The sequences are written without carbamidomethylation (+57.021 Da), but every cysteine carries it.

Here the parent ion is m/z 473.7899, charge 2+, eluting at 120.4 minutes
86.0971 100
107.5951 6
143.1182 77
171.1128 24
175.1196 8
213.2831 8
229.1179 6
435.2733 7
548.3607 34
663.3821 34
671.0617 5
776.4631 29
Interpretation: GLLDLLFR (99%)
Molecular formula: C45H75N11O11; Monoisotopic mass: 945.5648 Da; Precursor mass error: +0.5 ppm; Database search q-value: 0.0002; Residues the ladder does not order: G1-L2, L6-F7
Peaks accounted for: 86.0971 is Imm-L/I, 143.1182 is a(2)+, 171.1128 is b(2)+, 175.1196 is y(1)+, 229.1179 is LD internal, 435.2733 is y(3)+, 548.3607 is y(4)+, 663.3821 is y(5)+, 776.4631 is y(6)+

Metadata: Species sampled: Microbacterium sp. Sample details: strain: HG3. Digestion of the proteins employed trypsin. The instrument used was Q Exactive HF.